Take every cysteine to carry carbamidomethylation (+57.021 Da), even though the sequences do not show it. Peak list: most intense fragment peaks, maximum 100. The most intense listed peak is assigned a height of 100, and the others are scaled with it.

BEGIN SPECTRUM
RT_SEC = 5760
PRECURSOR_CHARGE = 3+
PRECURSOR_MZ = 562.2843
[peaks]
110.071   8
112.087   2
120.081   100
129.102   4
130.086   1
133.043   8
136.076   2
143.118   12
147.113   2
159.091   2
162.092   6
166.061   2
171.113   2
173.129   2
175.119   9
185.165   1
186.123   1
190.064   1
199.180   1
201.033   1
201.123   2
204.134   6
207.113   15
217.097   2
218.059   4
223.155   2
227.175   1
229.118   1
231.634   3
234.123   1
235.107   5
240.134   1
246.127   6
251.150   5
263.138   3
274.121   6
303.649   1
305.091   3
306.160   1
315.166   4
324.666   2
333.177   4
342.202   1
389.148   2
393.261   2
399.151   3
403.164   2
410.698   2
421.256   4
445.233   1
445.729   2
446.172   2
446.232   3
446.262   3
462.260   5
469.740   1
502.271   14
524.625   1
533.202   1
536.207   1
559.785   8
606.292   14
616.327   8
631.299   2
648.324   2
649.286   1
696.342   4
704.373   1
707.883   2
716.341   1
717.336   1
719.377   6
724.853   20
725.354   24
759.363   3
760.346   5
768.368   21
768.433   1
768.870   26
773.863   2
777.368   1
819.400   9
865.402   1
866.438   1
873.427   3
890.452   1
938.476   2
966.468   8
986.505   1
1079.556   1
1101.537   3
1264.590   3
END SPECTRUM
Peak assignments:
ion	m/z
y1 +K	147.113
y2 +G	204.134
y3 +E	333.177
y4 +L	446.262
y5 +C	606.292
y5^2+	303.649
y6 +L	719.377
y7 +F	866.438
y11	1264.590
b2 +GI	171.113
b4 +LH	421.256
b7 +PGE	704.373
b8 +D	819.400
b9 +F	966.468
b10 +L	1079.556
y1-18	129.102
y1-17	130.086
y2-18	186.123
y3-18	315.166
a2	143.118
a4	393.261
a9	938.476
internal PGED	399.151
internal CLE	403.164
immonium H	110.071
immonium F	120.081
immonium C(cam)	133.043
Proposed peptide: GILHPGEDFLCLEGK
How sure: 50%
Runners-up: GIIHPGEDFLCLEGK (confidence 50%)
These differ only by I and L, which have the same mass.
Observed mass: 1683.831 Da

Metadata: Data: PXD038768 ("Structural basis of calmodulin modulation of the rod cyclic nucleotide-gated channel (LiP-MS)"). This sample is of Bos taurus origin. Limited proteolysis coupled to mass spectrometry (LiP-MS) was used to map structural changes in the rod cyclic nucleotide-gated channel when it binds calmodulin, directly in native bovine rod outer segment membranes. Membrane suspensions were incubated with increasing amounts of calmodulin (0-3 ug) and briefly digested with proteinase K (LiP), or mock-treated with water as trypsin-only controls, in quadruplicates. Enzyme used for proteolysis: trypsin. Spectra were recorded on Orbitrap Exploris 480 using HCD fragmentation.